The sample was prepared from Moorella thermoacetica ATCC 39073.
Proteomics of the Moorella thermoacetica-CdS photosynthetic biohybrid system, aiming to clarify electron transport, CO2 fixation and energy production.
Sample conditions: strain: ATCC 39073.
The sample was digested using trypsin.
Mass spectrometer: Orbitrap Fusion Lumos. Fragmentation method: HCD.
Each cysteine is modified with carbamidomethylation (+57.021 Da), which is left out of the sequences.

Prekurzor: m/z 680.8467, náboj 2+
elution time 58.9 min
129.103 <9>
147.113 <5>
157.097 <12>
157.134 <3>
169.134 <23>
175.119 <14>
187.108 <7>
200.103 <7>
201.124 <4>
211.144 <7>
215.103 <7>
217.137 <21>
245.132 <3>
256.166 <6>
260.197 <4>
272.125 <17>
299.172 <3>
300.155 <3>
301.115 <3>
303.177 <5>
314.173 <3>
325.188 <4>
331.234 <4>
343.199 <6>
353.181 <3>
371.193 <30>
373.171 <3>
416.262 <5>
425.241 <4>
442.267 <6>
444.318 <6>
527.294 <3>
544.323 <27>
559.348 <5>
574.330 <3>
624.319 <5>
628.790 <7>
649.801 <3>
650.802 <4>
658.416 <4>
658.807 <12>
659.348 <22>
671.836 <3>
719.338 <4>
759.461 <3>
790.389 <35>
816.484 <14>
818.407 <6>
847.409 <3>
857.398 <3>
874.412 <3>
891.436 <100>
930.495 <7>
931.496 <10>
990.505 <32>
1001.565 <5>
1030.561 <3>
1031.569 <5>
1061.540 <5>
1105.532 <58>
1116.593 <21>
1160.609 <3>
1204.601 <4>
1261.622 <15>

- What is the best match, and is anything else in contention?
  VGVDVTMDQLQR (confident)

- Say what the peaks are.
  m/z 129.10: a(2)
m/z 157.10: b(2)
m/z 175.12: y(1)
m/z 187.11: int VD-CO
m/z 201.12: int VT
m/z 215.10: int VD
m/z 256.17: b(3)
m/z 272.13: int GVD
m/z 303.18: y(2)
m/z 314.17: int VDV
m/z 343.20: a(4)
m/z 353.18: b(4)-H2O
m/z 371.19: b(4)
m/z 416.26: y(3)
m/z 527.29: y(4)-NH3
m/z 544.32: y(4)
m/z 659.35: y(5)
m/z 790.39: y(6)
m/z 874.41: y(7)-NH3
m/z 891.44: y(7)
m/z 990.51: y(8)
m/z 1105.53: y(9)
m/z 1204.60: y(10)
m/z 1261.62: y(11)
Probably co-isolated: LMDGQGTVDIAIK, charge 2, m/z 680.86; its peaks: y(1) 147.11, b(2) 245.13, y(2) 260.20, y(3) 331.23, y(4) 444.32, y(5) 559.35, y(6) 658.42, y(7) 759.46, y(8) 816.48, y(10) 1001.57, y(11) 1116.59